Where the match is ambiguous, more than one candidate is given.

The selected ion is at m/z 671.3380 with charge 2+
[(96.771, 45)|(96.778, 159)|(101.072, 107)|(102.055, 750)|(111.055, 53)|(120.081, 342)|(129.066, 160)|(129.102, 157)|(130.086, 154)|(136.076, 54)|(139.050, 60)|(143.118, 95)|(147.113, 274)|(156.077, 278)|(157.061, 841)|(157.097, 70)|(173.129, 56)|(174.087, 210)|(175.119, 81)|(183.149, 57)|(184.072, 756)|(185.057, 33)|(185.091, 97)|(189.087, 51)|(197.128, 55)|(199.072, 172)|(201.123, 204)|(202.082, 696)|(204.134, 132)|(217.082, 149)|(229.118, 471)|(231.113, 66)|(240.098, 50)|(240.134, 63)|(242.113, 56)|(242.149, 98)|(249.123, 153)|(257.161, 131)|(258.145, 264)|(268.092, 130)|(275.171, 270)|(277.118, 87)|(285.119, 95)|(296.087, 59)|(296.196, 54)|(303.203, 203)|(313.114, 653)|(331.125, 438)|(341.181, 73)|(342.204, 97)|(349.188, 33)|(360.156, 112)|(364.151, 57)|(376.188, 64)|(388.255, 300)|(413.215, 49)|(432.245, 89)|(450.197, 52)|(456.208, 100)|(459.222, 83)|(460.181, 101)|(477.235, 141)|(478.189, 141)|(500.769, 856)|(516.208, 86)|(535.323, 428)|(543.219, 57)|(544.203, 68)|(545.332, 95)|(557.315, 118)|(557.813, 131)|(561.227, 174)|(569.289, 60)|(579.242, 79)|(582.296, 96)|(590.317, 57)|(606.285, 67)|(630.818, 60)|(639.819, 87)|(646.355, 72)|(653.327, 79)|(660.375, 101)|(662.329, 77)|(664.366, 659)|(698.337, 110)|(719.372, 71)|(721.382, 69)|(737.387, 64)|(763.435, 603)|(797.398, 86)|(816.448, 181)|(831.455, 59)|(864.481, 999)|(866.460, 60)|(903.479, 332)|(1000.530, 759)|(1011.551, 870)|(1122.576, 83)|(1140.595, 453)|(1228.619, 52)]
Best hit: [+57.0215]-GSEFTVEFLQK, moderate, 75%
Fragment assignments: 101.072 Imm-Q, 102.055 Imm-E, 120.081 Imm-F, 129.102 y1-H2O, 130.086 y1-NH3, 147.113 y1, 173.129 internal-TV-CO, 174.087 a2, 184.072 b2-H2O, 189.087 internal-SE-CO, 199.072 internal-SE-H2O, 201.123 internal-TV, 202.082 b2, 217.082 internal-SE, 229.118 internal-VE, 231.113 internal-FT-H2O, 242.149 internal-LQ, 249.123 internal-FT, 257.161 y2-H2O, 258.145 y2-NH3, 275.171 y2, 277.118 internal-EF, 313.114 b3-H2O, 331.125 b3, 364.151 internal-SEF, 376.188 internal-VEF, 388.255 y3, 450.197 a4, 460.181 b4-H2O, 477.235 internal-EFTV, 478.189 b4, 535.323 y4, 561.227 b5-H2O, 579.242 b5, 646.355 y5-H2O, 662.329 parent-H2O²⁺, 664.366 y5, 763.435 y6, 864.481 y7, 1011.551 y8, 1122.576 y9-H2O, 1140.595 y9

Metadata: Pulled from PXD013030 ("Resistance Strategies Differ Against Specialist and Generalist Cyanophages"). Sample conditions: organism: Synechococcus; treatment: cyanophage infection. Peptides were produced with trypsin as the protease. Acquisition: HCD on Q Exactive.